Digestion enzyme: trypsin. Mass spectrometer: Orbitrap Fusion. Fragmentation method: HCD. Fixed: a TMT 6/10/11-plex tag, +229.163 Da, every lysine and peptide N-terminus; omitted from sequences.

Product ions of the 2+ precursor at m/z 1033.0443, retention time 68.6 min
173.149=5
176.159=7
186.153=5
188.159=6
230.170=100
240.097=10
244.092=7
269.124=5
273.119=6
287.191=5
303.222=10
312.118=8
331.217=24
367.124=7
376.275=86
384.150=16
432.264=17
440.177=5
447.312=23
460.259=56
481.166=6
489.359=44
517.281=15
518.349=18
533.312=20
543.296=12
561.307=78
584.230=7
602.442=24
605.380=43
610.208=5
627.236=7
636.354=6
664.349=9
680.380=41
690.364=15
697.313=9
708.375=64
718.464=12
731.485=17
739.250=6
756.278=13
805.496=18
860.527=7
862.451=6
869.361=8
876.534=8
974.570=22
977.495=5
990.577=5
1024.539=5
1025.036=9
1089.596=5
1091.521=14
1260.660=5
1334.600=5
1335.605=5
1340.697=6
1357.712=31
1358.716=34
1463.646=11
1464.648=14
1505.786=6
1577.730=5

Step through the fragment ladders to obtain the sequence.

Precursor: m/z 1033.0443; charge: 2+; neutral mass: 2064.074 Da.

y ladder, starting at 19.018 for water plus a proton, read from the C-terminus:
y1 376.275: +357.257 = K(+229.16)
y2 489.359: +113.084 = L/I
y3 602.442: +113.083 = L/I
y4 731.485: +129.043 = E
y5 860.527: +129.042 = E
y6 974.570: +114.043 = N
y7 1089.596: +115.026 = D
y9 1260.660: +171.064 = a gap consistent with G + N
y10 1357.712: +97.052 = P
Gap from the last y ion to MH+: 707.37 = an open gap

Beginning at a proton (1.007), read the b ions from the N-terminus:
b1 331.217: +330.210 = T with the terminal +229.16
b2 460.259: +129.042 = E
b3 561.307: +101.048 = T
b4 708.375: +147.068 = F
b6 862.451: +154.076 = a gap consistent with G + P
b8 1091.521: +229.070 = a gap consistent with D + N
b10 1334.600: +243.079 = a gap consistent with D + Q, or E + N
b11 1463.646: +129.046 = E
The gap from the last b ion to the whole peptide (MH+, less water) is 583.42, which corresponds to an open gap

Joining the ladders at b 862.451 and y 1260.660: 57.02 = G
Joining the ladders at b 862.451 and y 1089.596: 114.04 = N

Assigned peptide TETFPGNDNEEILK, theoretical mass 2064.078 Da. Caveat: nothing in these steps tells L from I.

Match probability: 99%
Fragment matches:
m/z 230.170: whole tag
m/z 244.092: int NE
m/z 269.124: int PGN
m/z 303.222: a1
m/z 331.217: b1
m/z 376.275: y1
m/z 384.150: int PGND
m/z 432.264: a2
m/z 460.259: b2
m/z 489.359: y2
m/z 533.312: a3
m/z 543.296: b3-H2O
m/z 561.307: b3
m/z 602.442: y3
m/z 627.236: int PGNDNE
m/z 680.380: a4
m/z 690.364: b4-H2O
m/z 708.375: b4
m/z 731.485: y4
m/z 860.527: y5
m/z 862.451: b6
m/z 974.570: y6
m/z 1024.539: precursor-NH3 2+
m/z 1025.036: precursor-NH3 2+ isotope
m/z 1089.596: y7
m/z 1091.521: b8
m/z 1260.660: y9
m/z 1334.600: b10
m/z 1335.605: b10 isotope
m/z 1340.697: y10-NH3
m/z 1357.712: y10
m/z 1358.716: y10 isotope
m/z 1463.646: b11
m/z 1464.648: b11 isotope